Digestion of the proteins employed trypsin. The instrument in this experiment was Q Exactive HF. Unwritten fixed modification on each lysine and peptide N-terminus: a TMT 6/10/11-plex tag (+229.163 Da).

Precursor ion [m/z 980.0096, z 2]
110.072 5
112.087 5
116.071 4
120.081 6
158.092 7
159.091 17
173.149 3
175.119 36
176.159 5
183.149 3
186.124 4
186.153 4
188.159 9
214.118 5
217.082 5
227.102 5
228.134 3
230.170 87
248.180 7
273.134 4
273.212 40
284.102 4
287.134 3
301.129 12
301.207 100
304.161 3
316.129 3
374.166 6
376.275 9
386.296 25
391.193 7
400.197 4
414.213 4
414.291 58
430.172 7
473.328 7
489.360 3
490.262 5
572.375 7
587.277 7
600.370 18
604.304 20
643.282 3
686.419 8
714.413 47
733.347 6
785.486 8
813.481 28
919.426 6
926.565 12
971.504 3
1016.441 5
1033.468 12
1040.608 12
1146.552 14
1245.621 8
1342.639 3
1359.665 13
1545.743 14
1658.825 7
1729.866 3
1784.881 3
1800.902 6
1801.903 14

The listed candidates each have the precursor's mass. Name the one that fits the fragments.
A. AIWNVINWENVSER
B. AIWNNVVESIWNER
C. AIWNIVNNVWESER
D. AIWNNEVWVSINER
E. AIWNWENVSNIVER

Option: A; peptide: AIWNVINWENVSER.

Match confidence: 0.99
Ion assignments: 112.087 R-17 immonium, 158.092 y1-17, 159.091 W immonium, 175.119 y1, 186.124 int. NV-28, 214.118 int. NV, 217.082 int. SE, 228.134 int. IN, 230.170 tag ion, 273.134 int. WN-28, 273.212 a1, 287.134 y2-17, 301.129 int. WN, 301.207 b1, 304.161 y2, 316.129 int. WE, 374.166 y3-17, 386.296 a2, 391.193 y3, 400.197 int. WNV, 414.213 int. IWN, 414.291 b2, 430.172 int. NWE, 490.262 y4, 572.375 a3, 587.277 y5-17, 600.370 b3, 604.304 y5, 686.419 a4, 714.413 b4, 733.347 y6, 785.486 a5, 813.481 b5, 919.426 y7, 926.565 b6, 971.504 parent-17^2, 1016.441 y8-17, 1033.468 y8, 1040.608 b7, 1146.552 y9, 1245.621 y10, 1342.639 y11-17, 1359.665 y11, 1545.743 y12, 1658.825 y13